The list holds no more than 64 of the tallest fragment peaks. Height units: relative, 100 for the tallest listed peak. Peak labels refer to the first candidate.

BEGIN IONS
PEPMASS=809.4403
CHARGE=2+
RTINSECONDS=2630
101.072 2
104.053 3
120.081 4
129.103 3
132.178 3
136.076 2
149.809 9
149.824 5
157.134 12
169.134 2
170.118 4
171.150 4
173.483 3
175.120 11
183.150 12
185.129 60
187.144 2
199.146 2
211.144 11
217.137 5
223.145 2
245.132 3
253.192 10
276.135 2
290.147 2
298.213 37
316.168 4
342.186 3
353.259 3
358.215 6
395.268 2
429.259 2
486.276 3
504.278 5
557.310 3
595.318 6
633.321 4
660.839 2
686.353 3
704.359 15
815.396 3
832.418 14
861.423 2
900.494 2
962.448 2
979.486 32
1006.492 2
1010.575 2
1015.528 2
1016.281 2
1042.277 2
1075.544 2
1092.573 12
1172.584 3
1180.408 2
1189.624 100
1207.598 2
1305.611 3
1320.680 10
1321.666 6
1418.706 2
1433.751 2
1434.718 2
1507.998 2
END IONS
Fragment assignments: 175.120: y1; 290.147: y2; 504.278: y3; 633.321: y4; 704.359: y5; 832.418: y6; 979.486: y7; 1092.573: y8; 1189.624: y9; 595.318: y9^2; 660.839: y10^2; 1433.751: y11; 185.129: b2; 298.213: b3; 429.259: b4; 686.353: y5-H2O; 815.396: y6-NH3; 1075.544: y8-NH3; 157.134: a2; 183.150: PL-CO internal; 211.144: PL internal; 217.137: LM-CO internal; 245.132: LM internal; 276.135: FQ internal; 316.168: ALM internal; 342.186: LMP internal; 358.215: PLF internal; 486.276: PLFQ internal; 557.310: PLFQA internal; 101.072: Imm-Q; 104.053: Imm-M; 120.081: Imm-F
Candidates:
1. IALMPLFQAEK(hib)DR, probability 0.90
Mods: hydroxyisobutyrylation on K11
Theoretical neutral mass: 1616.8596 Da
Precursor mass error: +4.0 ppm
Cleavages seen: 11 of 12
Source protein: NADH dehydrogenase [ubiquinone] 1 alpha subcomplex subunit 13 (Ndufa13, Q9ERS2)
Protein positions: 69-81
Protein's organism: Mus musculus
Neutral mass: 1616.866 Da

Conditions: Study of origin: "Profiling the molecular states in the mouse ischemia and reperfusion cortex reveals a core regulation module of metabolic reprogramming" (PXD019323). The specimen is from Mus musculus. The peptides result from digestion with trypsin. Note that the data were acquired on Q Exactive Plus with HCD fragmentation.